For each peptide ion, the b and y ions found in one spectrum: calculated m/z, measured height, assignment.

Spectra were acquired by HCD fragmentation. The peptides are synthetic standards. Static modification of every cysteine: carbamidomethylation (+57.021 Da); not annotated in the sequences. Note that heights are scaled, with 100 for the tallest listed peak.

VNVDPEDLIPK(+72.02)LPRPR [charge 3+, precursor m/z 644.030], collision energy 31
	175.119;19 (y1+)
	214.119;74 (b2+)
	272.172;13 (y2+)
	313.187;7 (b3+)
	428.214;7 (b4+)
	468.293;15 (y7++)
	524.835;5 (y8++)
	525.326;5 (y4+)
	581.377;16 (y9++)
	638.890;8 (y10++)
	654.309;1 (b6+)
	703.412;11 (y11++)
	751.938;100 (y12++)
	809.452;16 (y13++)
	858.986;32 (y14++)
	916.007;3 (y15++)
	935.578;11 (y7+)
	995.504;1 (b9+)
	1048.663;1 (y8+)
	1405.757;1 (b12+)

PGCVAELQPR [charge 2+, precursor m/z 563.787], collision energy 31
	155.081;30 (b2+)
	175.119;36 (y1+)
	272.172;31 (y2+)
	315.112;80 (b3+)
	400.230;17 (y3+)
	414.181;26 (b4+)
	485.218;6 (b5+)
	486.750;7 (y8++)
	513.314;33 (y4+)
	614.260;8 (b6+)
	642.357;37 (y5+)
	713.394;100 (y6+)
	727.344;2 (b7+)
	812.462;54 (y7+)
	855.403;1 (b8+)
	952.456;1 (b9+)
	972.493;27 (y8+)
	1029.515;64 (y9+)

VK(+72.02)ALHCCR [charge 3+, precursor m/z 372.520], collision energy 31
	175.119;55 (y1+)
	300.192;100 (b2+)
	311.190;11 (b5++)
	371.229;53 (b3+)
	391.205;5 (b6++)
	484.313;20 (b4+)
	495.180;1 (y3+)
	621.372;2 (b5+)
	781.403;3 (b6+)

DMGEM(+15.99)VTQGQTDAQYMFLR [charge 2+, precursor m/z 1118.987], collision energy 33
	175.119;75 (y1+)
	247.075;22 (b2+)
	288.203;59 (y2+)
	304.096;25 (b3+)
	433.139;30 (b4+)
	435.271;40 (y3+)
	566.312;41 (y4+)
	580.174;28 (b5+)
	679.243;14 (b6+)
	729.375;34 (y5+)
	857.434;18 (y6+)
	928.471;86 (y7+)
	1043.498;44 (y8+)
	1144.546;64 (y9+)
	1272.604;32 (y10+)
	1329.626;100 (y11+)
	1457.684;33 (y12+)
	1558.732;71 (y13+)

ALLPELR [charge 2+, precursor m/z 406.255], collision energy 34
	175.119;24 (y1+)
	185.128;44 (b2+)
	257.653;28 (y4++)
	288.203;52 (y2+)
	298.213;1 (b3+)
	417.246;12 (y3+)
	514.298;100 (y4+)
	627.382;30 (y5+)
	740.466;2 (y6+)

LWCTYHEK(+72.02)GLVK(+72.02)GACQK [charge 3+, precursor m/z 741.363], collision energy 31
	147.113;41 (y1+)
	275.171;22 (y2+)
	300.171;100 (b2+)
	435.202;23 (y3+)
	506.239;15 (y4+)
	516.779;3 (y9++)
	561.249;2 (b4+)
	563.261;30 (y5+)
	595.769;2 (b8++)
	616.837;1 (y10++)
	624.279;1 (b9++)
	749.888;1 (y12++)
	862.445;5 (y7+)
	881.943;23 (y14++)
	961.959;5 (y15++)
	974.458;7 (b15++)
	975.529;1 (y8+)
	1032.551;4 (y9+)
	1247.551;5 (b9+)

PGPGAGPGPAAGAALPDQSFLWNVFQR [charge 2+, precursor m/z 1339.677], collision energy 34
	155.081;29 (b2+)
	175.119;75 (y1+)
	252.134;71 (b3+)
	303.178;16 (y2+)
	309.156;34 (b4+)
	380.193;43 (b5+)
	437.214;23 (b6+)
	450.246;23 (y3+)
	663.357;21 (y5+)
	759.378;14 (b10+)
	830.416;23 (b11+)
	849.437;31 (y6+)
	962.521;23 (y7+)
	1142.595;23 (b15+)
	1196.621;17 (y9+)
	1324.680;75 (y10+)
	1536.759;100 (y12+)
	1649.844;21 (y13+)
	1720.881;18 (y14+)
	1791.918;25 (y15+)
	1848.939;23 (y16+)
	1919.976;17 (y17+)

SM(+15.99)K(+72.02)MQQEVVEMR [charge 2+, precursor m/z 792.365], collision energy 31
	175.119;100 (y1+)
	235.075;2 (b2+)
	306.159;8 (y2+)
	435.191;22 (b3+)
	534.270;4 (y4+)
	566.231;2 (b4+)
	575.268;1 (b9++)
	575.273;1 (y9++)
	633.339;7 (y5+)
	694.290;1 (b5+)
	705.309;1 (b11++)
	762.381;5 (y6+)
	890.440;5 (y7+)
	951.391;1 (b7+)
	1018.499;13 (y8+)
	1050.459;1 (b8+)
	1149.528;9 (b9+)
	1149.539;9 (y9+)
	1349.655;3 (y10+)

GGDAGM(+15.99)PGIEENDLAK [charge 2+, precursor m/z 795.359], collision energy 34
	115.050;14 (b2+)
	147.113;90 (y1+)
	218.150;44 (y2+)
	230.077;100 (b3+)
	301.114;43 (b4+)
	331.234;22 (y3+)
	358.136;81 (b5+)
	446.261;30 (y4+)
	560.304;44 (y5+)
	616.795;16 (y11++)
	680.824;22 (y13++)
	689.346;46 (y6+)
	818.389;75 (y7+)
	988.495;69 (y9+)
	1232.583;36 (y11+)
	1289.604;61 (y12+)

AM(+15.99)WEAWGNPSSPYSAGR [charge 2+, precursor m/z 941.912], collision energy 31
	175.119;11 (y1+)
	219.080;38 (b2+)
	232.140;9 (y2+)
	303.178;7 (y3+)
	390.210;5 (y4+)
	405.159;25 (b3+)
	534.202;23 (b4+)
	553.273;3 (y5+)
	605.239;13 (b5+)
	650.326;36 (y6+)
	737.358;7 (y7+)
	791.318;15 (b6+)
	824.390;9 (y8+)
	848.340;7 (b7+)
	921.442;100 (y9+)
	962.383;1 (b8+)
	1035.485;13 (y10+)
	1092.507;67 (y11+)
	1278.586;48 (y12+)
	1349.623;31 (y13+)
	1478.666;6 (y14+)
	1664.745;7 (y15+)